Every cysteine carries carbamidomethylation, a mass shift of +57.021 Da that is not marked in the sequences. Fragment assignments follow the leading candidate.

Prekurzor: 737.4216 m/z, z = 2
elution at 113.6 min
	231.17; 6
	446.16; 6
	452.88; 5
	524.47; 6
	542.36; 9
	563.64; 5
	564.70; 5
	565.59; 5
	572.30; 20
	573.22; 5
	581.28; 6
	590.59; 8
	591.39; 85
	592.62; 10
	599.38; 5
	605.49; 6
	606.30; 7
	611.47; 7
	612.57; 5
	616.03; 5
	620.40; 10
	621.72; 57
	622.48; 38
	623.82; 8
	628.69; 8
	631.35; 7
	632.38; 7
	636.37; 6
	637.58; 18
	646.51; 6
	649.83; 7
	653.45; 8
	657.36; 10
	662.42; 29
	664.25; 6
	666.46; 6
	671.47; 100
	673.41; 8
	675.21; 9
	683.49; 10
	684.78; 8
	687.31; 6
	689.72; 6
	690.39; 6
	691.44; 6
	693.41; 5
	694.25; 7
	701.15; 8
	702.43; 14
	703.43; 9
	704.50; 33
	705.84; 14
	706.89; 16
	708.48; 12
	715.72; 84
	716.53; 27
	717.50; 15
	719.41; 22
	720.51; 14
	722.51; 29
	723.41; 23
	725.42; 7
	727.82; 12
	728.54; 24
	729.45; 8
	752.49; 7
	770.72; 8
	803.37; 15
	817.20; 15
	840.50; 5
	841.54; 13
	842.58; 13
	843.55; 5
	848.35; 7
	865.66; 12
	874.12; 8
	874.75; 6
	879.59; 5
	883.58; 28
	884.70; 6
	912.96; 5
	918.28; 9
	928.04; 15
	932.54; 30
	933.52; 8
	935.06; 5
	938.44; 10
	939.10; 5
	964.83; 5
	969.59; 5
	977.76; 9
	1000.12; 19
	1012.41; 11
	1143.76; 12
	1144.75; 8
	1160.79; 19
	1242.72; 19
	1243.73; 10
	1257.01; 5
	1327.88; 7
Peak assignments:
y5	591.39
y6 +L	704.50
y8 +EV	932.54
y10 +GK[+43.0058]	1160.79
y11^2 +I	637.58
b5	542.36
b6 +E	671.47
b8 +VL	883.58
b12	1327.88
b5-H2O	524.47
b6-H2O	653.45
b7-H2O	752.49
b8-H2O	865.66
p-H2O^2	728.54
b8 13C	884.70
y8 13C	933.52
Candidate: SLIGK[+43.0058]EVLPFEAK
Confidence: 85%
Monoisotopic mass: 1472.8239 Da; Bond coverage: 7 of 12; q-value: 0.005; Species: Bacillus subtilis; Observed mass: 1472.829 Da

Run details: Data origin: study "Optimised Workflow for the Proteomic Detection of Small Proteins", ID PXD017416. The biological material was derived from Bacillus subtilis subsp. subtilis str. 168. The sample: strain: 168 trp+; material: cells; extract: Lys-C digest; method: LTQ Orbitrap Elite, CID. Tandem mass spectra were obtained by CID. Expect fragment mass errors of up to 0.5 m/z.